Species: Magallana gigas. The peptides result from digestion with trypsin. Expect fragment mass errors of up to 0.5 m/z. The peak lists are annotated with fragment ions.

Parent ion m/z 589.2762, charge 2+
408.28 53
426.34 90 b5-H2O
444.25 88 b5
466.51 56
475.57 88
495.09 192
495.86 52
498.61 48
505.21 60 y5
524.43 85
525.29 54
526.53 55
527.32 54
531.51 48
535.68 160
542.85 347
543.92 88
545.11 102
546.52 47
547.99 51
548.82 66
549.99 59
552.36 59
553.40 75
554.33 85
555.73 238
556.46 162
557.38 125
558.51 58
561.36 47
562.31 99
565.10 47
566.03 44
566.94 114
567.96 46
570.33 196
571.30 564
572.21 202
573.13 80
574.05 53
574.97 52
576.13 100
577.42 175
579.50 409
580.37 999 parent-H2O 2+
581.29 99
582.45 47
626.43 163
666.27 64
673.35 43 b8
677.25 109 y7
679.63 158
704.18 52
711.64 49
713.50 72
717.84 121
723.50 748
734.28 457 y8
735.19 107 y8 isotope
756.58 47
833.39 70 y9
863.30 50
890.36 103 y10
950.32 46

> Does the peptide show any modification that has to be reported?
No.

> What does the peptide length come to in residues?
The peptide has 13 residues.

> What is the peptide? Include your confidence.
{"STVGVGGDGEGSR": 0.99}

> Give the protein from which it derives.
Alpha/beta hydrolase fold-3 domain-containing protein (A0A8W8I4E8), residues 231 to 243; the same sequence is also encoded elsewhere (other genes: 3).